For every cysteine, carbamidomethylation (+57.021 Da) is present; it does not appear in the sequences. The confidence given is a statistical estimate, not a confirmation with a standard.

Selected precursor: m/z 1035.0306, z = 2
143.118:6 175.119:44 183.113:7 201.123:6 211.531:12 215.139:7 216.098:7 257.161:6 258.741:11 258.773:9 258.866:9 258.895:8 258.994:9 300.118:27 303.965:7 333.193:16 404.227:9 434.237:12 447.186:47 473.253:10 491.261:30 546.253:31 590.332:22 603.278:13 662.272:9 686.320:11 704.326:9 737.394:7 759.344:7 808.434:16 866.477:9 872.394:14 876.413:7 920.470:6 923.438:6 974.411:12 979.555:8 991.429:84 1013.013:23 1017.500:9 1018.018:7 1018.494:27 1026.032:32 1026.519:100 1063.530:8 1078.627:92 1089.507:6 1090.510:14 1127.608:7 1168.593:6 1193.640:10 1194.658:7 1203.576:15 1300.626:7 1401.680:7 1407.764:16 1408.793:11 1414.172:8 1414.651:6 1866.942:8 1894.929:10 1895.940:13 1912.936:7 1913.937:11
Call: RMNMEITDVLGSTSLFVR, highly likely, 90%
Modifications: none; Elemental formula: C88H149N25O28S2; Calculated monoisotopic mass: 2068.0445 Da; Neutral mass: 2068.047 Da
Fragment ions:
1026.519 → precursor-NH3^2
1078.627 → y10
991.429 → b8
175.119 → y1
1026.032 → precursor-H2O^2
1407.764 → y13
1203.576 → b10
1090.510 → b9
1895.940 → y17-NH3
974.411 → b8-NH3
1913.937 → y17 isotope
1894.929 → b17
1193.640 → y11
866.477 → y8
404.227 → y3-NH3
662.272 → b5
979.555 → y9
1866.942 → a17
759.344 → b14-H2O^2
1912.936 → y17
183.113 → int(SL-H2O)
876.413 → b7
215.139 → int(IT)
201.123 → int(SL)
257.161 → y2-NH3

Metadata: This sample is of Mus musculus origin. The digest was prepared with trypsin. Measured on Q Exactive HF (HCD).